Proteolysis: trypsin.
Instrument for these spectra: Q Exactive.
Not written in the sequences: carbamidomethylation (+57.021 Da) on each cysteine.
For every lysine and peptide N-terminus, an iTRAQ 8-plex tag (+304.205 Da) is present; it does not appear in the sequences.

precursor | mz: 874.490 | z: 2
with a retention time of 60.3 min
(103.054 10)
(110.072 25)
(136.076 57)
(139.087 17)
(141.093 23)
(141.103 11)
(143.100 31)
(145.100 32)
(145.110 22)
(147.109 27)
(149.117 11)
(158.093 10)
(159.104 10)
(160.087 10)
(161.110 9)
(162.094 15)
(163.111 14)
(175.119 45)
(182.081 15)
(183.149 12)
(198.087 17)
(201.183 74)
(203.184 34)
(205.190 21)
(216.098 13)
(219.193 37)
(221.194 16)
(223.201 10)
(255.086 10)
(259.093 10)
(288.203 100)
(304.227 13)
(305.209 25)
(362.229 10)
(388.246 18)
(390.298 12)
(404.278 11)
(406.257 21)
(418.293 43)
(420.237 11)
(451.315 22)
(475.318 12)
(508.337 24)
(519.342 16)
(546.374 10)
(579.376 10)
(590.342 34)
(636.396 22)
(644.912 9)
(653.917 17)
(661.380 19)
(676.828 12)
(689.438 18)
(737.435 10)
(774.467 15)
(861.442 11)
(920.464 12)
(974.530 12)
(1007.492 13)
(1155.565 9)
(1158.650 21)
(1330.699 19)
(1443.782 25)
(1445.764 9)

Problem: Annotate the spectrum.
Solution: {"175.12": "y1 +R", "288.20": "y2 +L", "861.44": "y8", "974.53": "y9 +L", "1158.65": "y11 +AI", "1330.70": "y13 +GD", "418.29": "b1 +L", "475.32": "b2 +G", "590.34": "b3 +D", "661.38": "b4 +A", "774.47": "b5 +I", "158.09": "y1-17", "1443.78": "b12-17", "390.30": "a1"}

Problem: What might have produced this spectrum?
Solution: LGDAILSVNGTDLR [0.99]

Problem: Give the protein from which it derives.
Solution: Beta-2-syntrophin (SNTB2, Q13425), residues 159 to 172.

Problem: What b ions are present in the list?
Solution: b1, b2, b3, b4 and b5.

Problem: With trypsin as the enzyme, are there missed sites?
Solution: It has none.